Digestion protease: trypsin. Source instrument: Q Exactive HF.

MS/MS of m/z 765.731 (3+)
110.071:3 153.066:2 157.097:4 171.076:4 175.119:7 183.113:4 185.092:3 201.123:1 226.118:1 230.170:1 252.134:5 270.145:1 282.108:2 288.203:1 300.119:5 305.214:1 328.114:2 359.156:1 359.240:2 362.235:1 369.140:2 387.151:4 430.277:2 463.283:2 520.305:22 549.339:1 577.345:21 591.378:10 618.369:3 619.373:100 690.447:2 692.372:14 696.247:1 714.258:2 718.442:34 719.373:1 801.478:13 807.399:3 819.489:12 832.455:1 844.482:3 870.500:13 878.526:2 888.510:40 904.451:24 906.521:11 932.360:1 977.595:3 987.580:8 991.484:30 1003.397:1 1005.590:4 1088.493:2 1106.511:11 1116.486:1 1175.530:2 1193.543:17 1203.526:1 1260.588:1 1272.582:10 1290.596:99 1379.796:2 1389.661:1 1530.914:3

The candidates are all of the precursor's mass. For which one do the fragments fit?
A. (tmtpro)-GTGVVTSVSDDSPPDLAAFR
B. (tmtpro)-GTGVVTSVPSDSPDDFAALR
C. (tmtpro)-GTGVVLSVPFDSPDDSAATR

The answer is B, (tmtpro)-GTGVVTSVPSDSPDDFAALR. Matched b and y fragment ions: 13 for A, 21 for B and 6 for C.

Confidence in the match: 0.99
Labelled peaks: internal-GV (157.097), y1 (175.119), internal-VT-H2O (183.113), internal-PS (185.092), internal-VT (201.123), internal-PSD-H2O (282.108), y2 (288.203), internal-PSD (300.119), cleaved tag (305.214), internal-PDD (328.114), y3 (359.240), b1 (362.235), internal-PSDS (387.151), y4 (430.277), b2 (463.283), b3 (520.305), y5 (577.345), a4 (591.378), b4 (619.373), a5 (690.447), y6 (692.372), b5 (718.442), b6-H2O (801.478), y7 (807.399), b6 (819.489), a7 (878.526), b7-H2O (888.510), y8 (904.451), b7 (906.521), a8 (977.595), b8-H2O (987.580), y9 (991.484), b8 (1005.590), y10-H2O (1088.493), y10 (1106.511), y11-H2O (1175.530), y11 (1193.543), y12-H2O (1272.582), y12 (1290.596), y13 (1389.661)